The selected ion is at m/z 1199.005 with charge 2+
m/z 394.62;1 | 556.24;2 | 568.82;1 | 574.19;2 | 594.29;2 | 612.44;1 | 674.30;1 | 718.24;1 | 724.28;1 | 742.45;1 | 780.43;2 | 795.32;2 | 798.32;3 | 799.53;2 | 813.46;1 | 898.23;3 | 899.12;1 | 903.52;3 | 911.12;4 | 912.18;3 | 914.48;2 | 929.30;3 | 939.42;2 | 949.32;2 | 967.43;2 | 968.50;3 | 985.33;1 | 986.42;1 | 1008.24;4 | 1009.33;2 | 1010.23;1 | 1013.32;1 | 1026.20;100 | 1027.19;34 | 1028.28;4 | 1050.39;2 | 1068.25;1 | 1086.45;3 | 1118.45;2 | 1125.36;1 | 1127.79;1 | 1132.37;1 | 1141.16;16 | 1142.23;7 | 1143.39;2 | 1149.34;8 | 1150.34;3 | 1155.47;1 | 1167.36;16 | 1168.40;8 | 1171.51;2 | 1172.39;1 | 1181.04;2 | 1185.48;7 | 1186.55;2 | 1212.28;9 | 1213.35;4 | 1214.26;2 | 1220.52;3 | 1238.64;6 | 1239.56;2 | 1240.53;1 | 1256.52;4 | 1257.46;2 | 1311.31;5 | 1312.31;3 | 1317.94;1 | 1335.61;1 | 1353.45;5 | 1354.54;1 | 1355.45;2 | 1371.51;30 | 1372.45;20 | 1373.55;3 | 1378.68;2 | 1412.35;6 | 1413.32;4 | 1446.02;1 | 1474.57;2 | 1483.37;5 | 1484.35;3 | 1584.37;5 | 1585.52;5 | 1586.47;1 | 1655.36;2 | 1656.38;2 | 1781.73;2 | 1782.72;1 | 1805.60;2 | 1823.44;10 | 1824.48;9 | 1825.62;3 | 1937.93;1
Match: ETTELPAATATVADPPNC[Methylthio]SEC[Methylthio]GK - 0.99
Elemental formula: C96H157N25O38S4
Matched intensity: 74%
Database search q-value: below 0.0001
Protein match: PDZ and LIM domain protein Zasp (BEMITA_LOCUS6329, A0A9P0CF36)
Species: Bemisia tabaci
Marked peaks: 1026.20 y_9, 1027.19 y_9 iso1, 1371.51 b_14, 1372.45 b_14 iso1, 1141.16 y_10, 1167.36 b_12-H2O, 1823.44 y_18, 1212.28 y_11, 1824.48 y_18 iso1, 1168.40 b_12-H2O iso1, 1142.23 y_10 iso1, 1185.48 b_12, 1412.35 y_13, 1311.31 y_12, 1584.37 y_15, 1585.52 y_15 iso1, 1353.45 b_14-H2O, 1483.37 y_14, 1213.35 y_11 iso1, 1008.24 y_9-H2O, 1256.52 b_13, 1413.32 y_13 iso1, 911.12 y_8-H2O, 1086.45 b_11, 1312.31 y_12 iso1, 1484.35 y_14 iso1, 929.30 y_8, 1186.55 b_12 iso1, 914.48 b_9, 1009.33 y_9-H2O iso1, 1257.46 b_13 iso1, 1354.54 b_14-H2O iso1

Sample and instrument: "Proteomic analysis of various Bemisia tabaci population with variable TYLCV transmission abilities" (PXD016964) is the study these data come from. This sample is of Bemisia tabaci origin. The sample: material: whole adult insects; medium: cotton seedlings. Proteins were cut into peptides with trypsin. The mass spectrometer was LTQ Orbitrap Velos. Expect fragment mass errors of up to 0.5 m/z.